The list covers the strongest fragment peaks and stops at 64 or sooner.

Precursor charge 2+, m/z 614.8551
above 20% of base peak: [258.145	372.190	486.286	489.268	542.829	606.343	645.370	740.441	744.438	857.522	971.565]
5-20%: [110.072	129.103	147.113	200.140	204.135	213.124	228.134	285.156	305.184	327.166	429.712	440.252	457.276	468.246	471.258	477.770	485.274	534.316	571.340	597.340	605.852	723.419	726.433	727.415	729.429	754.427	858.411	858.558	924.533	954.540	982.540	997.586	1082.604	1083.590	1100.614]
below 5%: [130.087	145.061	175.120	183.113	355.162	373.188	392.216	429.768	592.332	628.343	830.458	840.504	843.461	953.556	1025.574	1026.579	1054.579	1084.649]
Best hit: SGLNIVRPSTGK [99%]
Elemental formula: C52H93N17O17
Mass error: +1.7 ppm
Explained intensity: 83%
Species: Homo sapiens
Measured neutral mass: 1227.696 Da
Stretches of unproven order: none
Fragment matches: 129.103 (y1-H2O) | 130.087 (y1-NH3) | 145.061 (b2) | 147.113 (y1) | 200.140 (internal-LN-CO) | 204.135 (y2) | 228.134 (internal-LN) | 258.145 (b3) | 285.156 (internal-GLN) | 305.184 (y3) | 355.162 (b4-NH3) | 372.190 (b4) | 392.216 (y4) | 457.276 (a5) | 468.246 (b5-NH3) | 471.258 (y5-H2O) | 477.770 (y9-NH3++) | 485.274 (b5) | 486.286 (y9++) | 489.268 (y5) | 534.316 (y10-NH3++) | 542.829 (y10++) | 571.340 (y11++) | 605.852 (precursor-H2O++) | 606.343 (precursor-NH3++) | 628.343 (y6-NH3) | 645.370 (y6) | 723.419 (b7-NH3) | 726.433 (y7-H2O) | 727.415 (y7-NH3) | 740.441 (b7) | 744.438 (y7) | 840.504 (y8-NH3) | 857.522 (y8) | 924.533 (b9) | 953.556 (y9-H2O) | 954.540 (y9-NH3) | 971.565 (y9) | 997.586 (a10) | 1025.574 (b10) | 1026.579 (b10 M+1) | 1082.604 (b11) | 1084.649 (y10)

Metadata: Sample species: Homo sapiens. The peptide ions were fragmented by HCD.